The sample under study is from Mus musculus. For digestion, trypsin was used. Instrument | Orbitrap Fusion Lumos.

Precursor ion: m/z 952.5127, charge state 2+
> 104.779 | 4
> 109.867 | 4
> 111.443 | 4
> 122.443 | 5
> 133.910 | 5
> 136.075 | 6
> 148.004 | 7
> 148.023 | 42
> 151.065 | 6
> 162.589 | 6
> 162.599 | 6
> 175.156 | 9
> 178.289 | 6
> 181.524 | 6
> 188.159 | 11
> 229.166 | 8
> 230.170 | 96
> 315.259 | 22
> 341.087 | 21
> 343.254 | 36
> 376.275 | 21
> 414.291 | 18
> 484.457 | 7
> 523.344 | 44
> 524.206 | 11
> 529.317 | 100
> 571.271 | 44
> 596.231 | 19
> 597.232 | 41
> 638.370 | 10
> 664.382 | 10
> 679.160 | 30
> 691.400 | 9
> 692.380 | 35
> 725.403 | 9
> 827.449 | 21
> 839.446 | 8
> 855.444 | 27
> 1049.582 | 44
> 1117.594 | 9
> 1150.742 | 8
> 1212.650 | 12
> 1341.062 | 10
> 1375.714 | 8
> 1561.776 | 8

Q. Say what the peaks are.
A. y(1) = 376.275, y(2) = 523.344, y(3) = 638.370, y(4) = 725.403, y(5) = 839.446, y(7) = 1049.582, y(8) = 1212.650, y(9) = 1375.714, y(11) = 1561.776, b(1) = 343.254, b(2) = 414.291, b(3) = 529.317, b(4) = 692.380, b(5) = 855.444, a(1) = 315.259, a(4) = 664.382, a(5) = 827.449, immonium Y = 136.075, intact tag = 230.170

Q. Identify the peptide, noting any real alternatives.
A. (+229.16)-LADYYPINSDFK(+229.16) [0.99]

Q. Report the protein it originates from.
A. Electrogenic sodium bicarbonate cotransporter 1 (Slc4a4, O88343), residues 607 to 618.

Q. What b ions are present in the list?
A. b1, b2, b3, b4 and b5.

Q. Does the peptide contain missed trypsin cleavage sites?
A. No site was missed.